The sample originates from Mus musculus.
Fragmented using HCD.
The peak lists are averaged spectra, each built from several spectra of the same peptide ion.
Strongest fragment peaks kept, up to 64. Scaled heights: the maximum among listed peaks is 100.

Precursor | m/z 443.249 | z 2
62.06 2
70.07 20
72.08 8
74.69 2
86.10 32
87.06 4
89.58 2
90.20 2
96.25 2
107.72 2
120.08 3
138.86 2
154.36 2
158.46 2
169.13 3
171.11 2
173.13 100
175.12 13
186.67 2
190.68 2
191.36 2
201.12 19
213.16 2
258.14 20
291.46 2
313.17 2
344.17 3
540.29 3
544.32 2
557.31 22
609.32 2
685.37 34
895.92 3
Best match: LSQEPRR (moderate)
Fragment assignments: {"70.07": "immonium P", "86.10": "immonium L/I", "173.13": "a2", "175.12": "y1", "201.12": "b2", "540.29": "y4-NH3", "557.31": "y4", "685.37": "y5"}